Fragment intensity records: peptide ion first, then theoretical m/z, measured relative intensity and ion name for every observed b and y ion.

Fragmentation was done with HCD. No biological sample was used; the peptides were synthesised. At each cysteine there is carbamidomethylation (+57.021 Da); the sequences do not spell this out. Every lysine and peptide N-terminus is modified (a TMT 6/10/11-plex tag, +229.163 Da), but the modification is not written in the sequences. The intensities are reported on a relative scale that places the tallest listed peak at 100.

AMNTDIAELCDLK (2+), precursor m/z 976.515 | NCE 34
301.207 (36) b_1+
376.276 (47) y_1+
432.248 (23) b_2+
489.360 (100) y_2+
546.291 (19) b_3+
604.387 (13) y_3+
647.338 (11) b_4+
762.365 (68) b_5+
764.417 (17) y_4+
875.449 (21) b_6+
877.501 (19) y_5+
946.487 (17) b_7+
1006.544 (11) y_6+
1075.529 (19) b_8+
1077.581 (19) y_7+
1188.613 (9) b_9+
1190.665 (19) y_8+
1305.692 (6) y_9+
1348.644 (2) b_10+
1406.740 (4) y_10+
1463.671 (17) b_11+
1520.783 (4) y_11+
1576.755 (2) b_12+
1651.823 (2) y_12+

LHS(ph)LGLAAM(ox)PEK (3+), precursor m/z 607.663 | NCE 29
301.689 (23) y_3++
324.159 (2) b_3++
343.254 (2) b_1+
375.207 (10) y_4++
376.276 (14) y_1+
380.701 (2) b_4++
409.212 (24) b_5++
446.244 (1) y_6++
465.754 (28) b_6++
480.313 (3) b_2+
501.273 (47) b_7++
505.318 (7) y_2+
536.791 (30) b_8++
602.371 (100) y_3+
610.309 (12) b_9++
749.406 (6) y_4+
817.417 (3) b_5+
820.444 (4) y_5+
891.481 (2) y_6+
930.501 (3) b_6+
1001.538 (3) b_7+
1072.575 (2) b_8+

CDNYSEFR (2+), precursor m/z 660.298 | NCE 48
175.119 (100) y_1+
322.187 (48) y_2+
390.201 (27) b_1+
451.230 (6) y_3+
505.228 (64) b_2+
538.262 (8) y_4+
619.271 (64) b_3+
701.325 (4) y_5+
782.334 (14) b_4+
815.368 (14) y_6+
869.366 (7) b_5+
930.395 (3) y_7+
998.409 (2) b_6+

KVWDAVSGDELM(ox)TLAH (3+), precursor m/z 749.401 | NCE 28
156.077 (100) y_1+
227.114 (45) y_2+
294.218 (3) b_1++
340.198 (8) y_3+
343.752 (5) b_2++
436.792 (7) b_3++
441.246 (7) y_4+
494.305 (50) b_4++
529.824 (16) b_5++
579.358 (26) b_6++
587.428 (2) b_1+
588.281 (2) y_5+
622.874 (10) b_7++
651.385 (3) b_8++
686.497 (1) b_2+
701.365 (2) y_6+
708.898 (24) b_9++
773.419 (37) b_10++
829.961 (29) b_11++
903.479 (12) b_12++
954.003 (13) b_13++
987.603 (2) b_4+
1010.545 (8) b_14++
1046.063 (13) b_15++
1058.640 (1) b_5+
1089.488 (3) y_10+
1157.708 (2) b_6+
1259.594 (2) y_12+

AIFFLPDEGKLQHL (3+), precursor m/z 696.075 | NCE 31
269.161 (100) y_2+
301.207 (15) b_1+
397.219 (8) y_3+
414.291 (20) b_2+
434.284 (3) y_5++
462.795 (19) y_6++
510.303 (8) y_4+
527.316 (44) y_7++
561.360 (42) b_3+
584.830 (2) y_8++
633.356 (74) y_9++
689.898 (8) y_10++
708.428 (92) b_4+
763.432 (2) y_11++
788.961 (26) b_10++
821.512 (67) b_5+
836.967 (4) y_12++
845.503 (32) b_11++
867.561 (1) y_5+
893.509 (2) y_13++
909.532 (78) b_12++
924.583 (6) y_6+
1033.592 (17) b_7+
1053.625 (3) y_7+
1162.635 (3) b_8+
1168.652 (5) y_8+
1265.705 (20) y_9+
1378.789 (1) y_10+